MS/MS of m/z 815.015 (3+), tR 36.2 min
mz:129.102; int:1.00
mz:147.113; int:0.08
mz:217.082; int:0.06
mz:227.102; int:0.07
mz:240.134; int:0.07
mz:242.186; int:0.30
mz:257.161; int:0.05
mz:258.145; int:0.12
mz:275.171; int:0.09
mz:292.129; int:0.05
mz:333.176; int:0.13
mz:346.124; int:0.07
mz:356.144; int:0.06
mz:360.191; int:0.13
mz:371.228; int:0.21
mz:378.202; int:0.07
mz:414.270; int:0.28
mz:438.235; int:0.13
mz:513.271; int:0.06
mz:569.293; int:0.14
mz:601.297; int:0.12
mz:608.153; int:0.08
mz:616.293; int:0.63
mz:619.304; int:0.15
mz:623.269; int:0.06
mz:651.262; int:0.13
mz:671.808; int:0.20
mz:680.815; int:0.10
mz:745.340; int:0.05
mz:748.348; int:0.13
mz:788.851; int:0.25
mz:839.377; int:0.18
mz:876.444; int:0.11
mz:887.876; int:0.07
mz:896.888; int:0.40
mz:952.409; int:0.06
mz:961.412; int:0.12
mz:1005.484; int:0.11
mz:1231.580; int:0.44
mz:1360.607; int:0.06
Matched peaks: 147.113 -> y1 +K, 333.176 -> y3 +GE, 619.304 -> y6 +GTQ, 748.348 -> y7 +E, 876.444 -> y8 +K, 1005.484 -> y9 +E, 1231.580 -> y11 +PE, 616.293 -> y11 2+, 680.815 -> y12 2+ +E, 745.340 -> y13 2+ +E, 788.851 -> y14 2+ +S, 839.377 -> y15 2+ +T, 896.888 -> y16 2+ +D, 961.412 -> y17 2+ +E, 242.186 -> b2 +LK, 371.228 -> b3 +E, 651.262 -> b5 +C[Trioxidation]E, 129.102 -> y1-H2O, 258.145 -> y2-H2O, 601.297 -> y6-H2O, 671.808 -> y12-H2O 2+, 887.876 -> y16-H2O 2+, 952.409 -> y17-H2O 2+, 623.269 -> a5, 217.082 -> internal DT, 227.102 -> internal EP, 346.124 -> internal EDT, 356.144 -> internal EEP
Best match: LKEC[Trioxidation]EDTSEEPEEKEGTQGEK (prob. 90%)
Mods: trioxidation on C4
Chemical formula: C96H155N25O47S
Theoretical neutral mass: 2442.0228 Da
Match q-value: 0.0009
Taxon: Mus musculus
Precursor neutral mass: 2442.023 Da
Residues whose order the peaks leave open: L1-K2, P11-E12, G16-Q18, G19-E20

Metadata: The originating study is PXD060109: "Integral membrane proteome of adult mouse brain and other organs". The analysed material came from Mus musculus. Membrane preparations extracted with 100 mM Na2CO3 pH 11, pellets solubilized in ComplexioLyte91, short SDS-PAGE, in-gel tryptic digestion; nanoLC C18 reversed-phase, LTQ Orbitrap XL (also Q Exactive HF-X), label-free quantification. Recorded for this sample: genotype: wild type; material: kidney; extract: integral membrane fraction (carbonate-extracted); time: adult. Protease: trypsin.